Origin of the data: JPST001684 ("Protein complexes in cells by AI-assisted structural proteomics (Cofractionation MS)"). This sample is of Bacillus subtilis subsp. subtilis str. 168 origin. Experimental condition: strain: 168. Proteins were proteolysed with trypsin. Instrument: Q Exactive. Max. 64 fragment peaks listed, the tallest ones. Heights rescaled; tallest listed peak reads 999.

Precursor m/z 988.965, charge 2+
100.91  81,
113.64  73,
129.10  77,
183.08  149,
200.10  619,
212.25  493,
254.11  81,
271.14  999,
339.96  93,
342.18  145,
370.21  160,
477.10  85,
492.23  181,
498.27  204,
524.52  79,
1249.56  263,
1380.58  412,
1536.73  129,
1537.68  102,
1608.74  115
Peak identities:
y1-H2O 129.10
b2-NH3 183.08
b2 200.10
b3-NH3 254.11
b3 271.14
b4 370.21
y4 492.23
b6 498.27
y12 1249.56
y13 1380.58
Candidate sequences:
1. AQAVAGVMGGAESEVQEDTK, probable
Calculated monoisotopic mass: 1975.9157 Da
Cleavages seen: 7 of 19
Source protein: Phenylalanine--tRNA ligase beta subunit (pheT, P17922)
Residues: 319-338
Taxon: Bacillus subtilis
Precursor neutral mass: 1975.915 Da